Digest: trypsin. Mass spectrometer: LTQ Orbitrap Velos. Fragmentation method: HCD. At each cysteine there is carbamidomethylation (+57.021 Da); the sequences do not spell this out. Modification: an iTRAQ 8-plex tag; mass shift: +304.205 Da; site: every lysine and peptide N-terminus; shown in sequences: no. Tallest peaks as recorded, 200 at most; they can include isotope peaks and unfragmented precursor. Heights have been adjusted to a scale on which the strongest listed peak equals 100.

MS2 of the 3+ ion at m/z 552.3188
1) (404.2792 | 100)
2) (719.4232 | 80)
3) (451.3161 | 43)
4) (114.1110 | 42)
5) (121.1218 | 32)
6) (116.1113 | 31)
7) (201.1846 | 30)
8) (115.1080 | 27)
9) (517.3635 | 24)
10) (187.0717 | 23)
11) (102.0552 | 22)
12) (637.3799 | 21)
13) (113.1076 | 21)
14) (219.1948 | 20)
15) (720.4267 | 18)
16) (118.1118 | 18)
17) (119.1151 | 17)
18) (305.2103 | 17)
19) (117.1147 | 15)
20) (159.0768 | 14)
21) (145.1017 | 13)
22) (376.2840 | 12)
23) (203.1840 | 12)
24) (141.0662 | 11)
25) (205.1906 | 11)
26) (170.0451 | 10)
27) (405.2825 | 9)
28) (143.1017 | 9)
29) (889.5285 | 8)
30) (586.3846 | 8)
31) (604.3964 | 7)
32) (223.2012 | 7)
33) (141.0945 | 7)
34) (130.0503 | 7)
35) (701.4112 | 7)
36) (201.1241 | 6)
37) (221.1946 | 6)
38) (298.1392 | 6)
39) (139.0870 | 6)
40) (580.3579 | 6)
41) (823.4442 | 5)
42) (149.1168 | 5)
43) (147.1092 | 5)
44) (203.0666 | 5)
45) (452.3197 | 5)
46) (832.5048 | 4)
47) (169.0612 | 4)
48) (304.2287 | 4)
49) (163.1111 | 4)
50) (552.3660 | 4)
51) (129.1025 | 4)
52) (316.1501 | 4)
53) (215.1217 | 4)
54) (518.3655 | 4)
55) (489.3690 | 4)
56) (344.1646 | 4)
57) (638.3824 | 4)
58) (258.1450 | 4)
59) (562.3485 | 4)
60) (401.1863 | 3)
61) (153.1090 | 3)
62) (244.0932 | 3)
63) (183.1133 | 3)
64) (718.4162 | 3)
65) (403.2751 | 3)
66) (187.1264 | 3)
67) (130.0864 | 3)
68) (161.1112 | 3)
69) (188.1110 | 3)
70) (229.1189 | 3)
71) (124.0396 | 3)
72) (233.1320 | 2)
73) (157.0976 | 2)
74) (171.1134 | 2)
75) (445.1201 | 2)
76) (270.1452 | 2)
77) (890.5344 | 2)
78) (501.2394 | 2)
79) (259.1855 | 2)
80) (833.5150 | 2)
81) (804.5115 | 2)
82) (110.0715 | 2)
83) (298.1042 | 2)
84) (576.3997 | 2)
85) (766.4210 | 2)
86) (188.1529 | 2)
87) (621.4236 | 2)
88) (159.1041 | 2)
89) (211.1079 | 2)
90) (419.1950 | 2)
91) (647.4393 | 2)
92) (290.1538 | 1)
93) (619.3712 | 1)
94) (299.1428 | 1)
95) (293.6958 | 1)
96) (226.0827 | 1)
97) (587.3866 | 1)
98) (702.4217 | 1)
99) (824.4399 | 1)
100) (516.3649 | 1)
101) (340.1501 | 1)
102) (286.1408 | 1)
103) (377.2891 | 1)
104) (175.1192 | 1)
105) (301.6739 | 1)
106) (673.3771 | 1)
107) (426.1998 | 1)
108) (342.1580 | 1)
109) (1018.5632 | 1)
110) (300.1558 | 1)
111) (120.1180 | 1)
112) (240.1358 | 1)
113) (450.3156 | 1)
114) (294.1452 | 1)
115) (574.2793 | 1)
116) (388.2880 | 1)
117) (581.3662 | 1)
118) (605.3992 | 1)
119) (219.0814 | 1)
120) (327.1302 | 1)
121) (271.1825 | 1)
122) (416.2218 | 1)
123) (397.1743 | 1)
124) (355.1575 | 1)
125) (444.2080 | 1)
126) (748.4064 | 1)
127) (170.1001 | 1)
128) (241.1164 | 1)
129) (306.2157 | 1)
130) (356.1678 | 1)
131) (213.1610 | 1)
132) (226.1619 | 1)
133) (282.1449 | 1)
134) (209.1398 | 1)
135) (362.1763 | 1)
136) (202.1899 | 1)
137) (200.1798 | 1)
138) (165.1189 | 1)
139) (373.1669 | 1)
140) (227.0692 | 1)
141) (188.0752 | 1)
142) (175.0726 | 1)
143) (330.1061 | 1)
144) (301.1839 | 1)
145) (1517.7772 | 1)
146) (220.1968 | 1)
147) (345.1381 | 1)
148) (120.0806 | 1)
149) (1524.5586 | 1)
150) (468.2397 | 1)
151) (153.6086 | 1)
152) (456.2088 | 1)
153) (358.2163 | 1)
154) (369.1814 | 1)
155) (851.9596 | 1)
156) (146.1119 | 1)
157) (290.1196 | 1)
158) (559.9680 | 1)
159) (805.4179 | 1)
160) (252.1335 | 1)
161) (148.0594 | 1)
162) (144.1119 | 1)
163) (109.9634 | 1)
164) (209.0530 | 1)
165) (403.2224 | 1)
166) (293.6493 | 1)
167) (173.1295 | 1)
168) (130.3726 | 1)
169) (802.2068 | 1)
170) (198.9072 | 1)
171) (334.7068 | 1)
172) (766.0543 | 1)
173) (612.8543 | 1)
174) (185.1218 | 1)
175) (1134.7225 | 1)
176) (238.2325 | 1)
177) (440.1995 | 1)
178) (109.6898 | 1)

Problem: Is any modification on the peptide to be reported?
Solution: No, none.

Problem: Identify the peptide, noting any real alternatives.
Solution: {"VLSDLGEGEK": "99%"}

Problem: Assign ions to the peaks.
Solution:
  102.0552 Imm-E
  113.1076 reporter
  114.1110 reporter
  115.1080 reporter
  116.1113 reporter
  117.1147 reporter
  118.1118 reporter
  119.1151 reporter
  120.1180 reporter
  121.1218 reporter
  159.0768 internal GE-CO
  169.0612 internal GE-H2O
  171.1134 internal LG
  173.1295 internal LS-CO
  175.0726 internal SD-CO
  183.1133 internal LS-H2O
  187.0717 internal GE
  188.0752 internal GE M+1
  201.1241 internal LS
  203.0666 internal SD
  226.0827 internal GEG-H2O
  226.1619 y1++
  229.1189 internal DL
  244.0932 internal GEG
  282.1449 internal LGE-H2O
  286.1408 internal DLG
  298.1392 internal LSD-H2O
  299.1428 internal LSD-H2O M+1
  300.1558 internal LGE
  305.2103 cleaved tag
  306.2157 cleaved tag M+1
  316.1501 internal LSD
  373.1669 internal SDLG
  376.2840 a1
  377.2891 a1 M+1
  403.2224 y5-H2O++
  404.2792 b1
  405.2825 b1 M+1
  451.3161 y1
  452.3197 y1 M+1
  489.3690 a2
  517.3635 b2
  518.3655 b2 M+1
  562.3485 y2-H2O
  576.3997 a3
  580.3579 y2
  581.3662 y2 M+1
  586.3846 b3-H2O
  587.3866 b3-H2O M+1
  604.3964 b3
  605.3992 b3 M+1
  619.3712 y3-H2O
  637.3799 y3
  638.3824 y3 M+1
  701.4112 b4-H2O
  702.4217 b4-H2O M+1
  719.4232 b4
  720.4267 b4 M+1
  748.4064 y4-H2O
  766.4210 y4
  804.5115 a5
  823.4442 y5
  824.4399 y5 M+1
  832.5048 b5
  833.5150 b5 M+1
  889.5285 b6
  890.5344 b6 M+1
  1018.5632 b7